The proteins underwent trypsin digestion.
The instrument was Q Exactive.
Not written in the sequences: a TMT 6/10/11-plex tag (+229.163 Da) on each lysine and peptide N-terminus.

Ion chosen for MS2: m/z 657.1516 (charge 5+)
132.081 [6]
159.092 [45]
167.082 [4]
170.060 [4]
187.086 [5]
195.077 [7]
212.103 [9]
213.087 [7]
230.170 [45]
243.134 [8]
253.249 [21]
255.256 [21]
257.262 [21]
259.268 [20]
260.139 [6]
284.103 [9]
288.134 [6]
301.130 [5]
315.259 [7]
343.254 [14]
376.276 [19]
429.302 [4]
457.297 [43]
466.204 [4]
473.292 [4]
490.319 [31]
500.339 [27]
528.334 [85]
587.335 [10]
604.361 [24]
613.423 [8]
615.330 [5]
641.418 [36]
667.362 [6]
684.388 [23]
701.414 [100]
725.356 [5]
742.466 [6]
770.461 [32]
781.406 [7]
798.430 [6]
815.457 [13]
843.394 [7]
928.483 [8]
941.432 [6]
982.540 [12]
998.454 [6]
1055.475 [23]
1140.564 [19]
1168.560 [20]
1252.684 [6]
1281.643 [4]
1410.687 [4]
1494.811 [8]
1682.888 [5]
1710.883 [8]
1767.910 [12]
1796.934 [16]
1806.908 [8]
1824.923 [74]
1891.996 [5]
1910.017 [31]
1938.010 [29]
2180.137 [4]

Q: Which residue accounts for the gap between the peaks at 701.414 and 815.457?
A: For a gap of 114.043, the match is asparagine (N), with residue mass 114.043.

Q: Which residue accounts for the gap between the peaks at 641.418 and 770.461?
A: Difference 129.043, in line with glutamate (E) (residue mass 129.043).

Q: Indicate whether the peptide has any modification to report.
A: The answer is no.

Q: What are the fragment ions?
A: 159.092 imm W | 212.103 internal NP | 213.087 internal PD | 230.170 tag ion | 243.134 internal LE | 260.139 internal TW-CO | 288.134 internal TW | 301.130 internal WN | 315.259 a1 | 343.254 b1 | 376.276 y1 | 429.302 a2 | 457.297 b2 | 473.292 y2-NH3 | 490.319 y2 | 500.339 a3 | 528.334 b3 | 587.335 y3-NH3 | 604.361 y3 | 613.423 a4 | 641.418 b4 | 684.388 y4-NH3 | 701.414 y4 | 725.356 internal PDNRIE | 742.466 a5 | 770.461 b5 | 798.430 y5-NH3 | 815.457 y5 | 982.540 b7 | 1252.684 b9 | 1494.811 b11 | 1682.888 a13 | 1710.883 b13 | 1767.910 b14 | 1796.934 a15 | 1806.908 b15-H2O | 1824.923 b15 | 1910.017 a16 | 1938.010 b16 | 2180.137 b18

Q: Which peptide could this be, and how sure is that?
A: LNALEPDNRIESEGGLIETWNPNNK
Assignment confidence: 99%

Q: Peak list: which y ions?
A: y1, y2, y3, y4 and y5.

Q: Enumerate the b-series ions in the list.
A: b1, b2, b3, b4, b5, b7, b9, b11, b13, b14, b15, b16 and b18.

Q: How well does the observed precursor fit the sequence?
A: Using the theoretical m/z of 657.1491, one obtains an error of +3.7 ppm.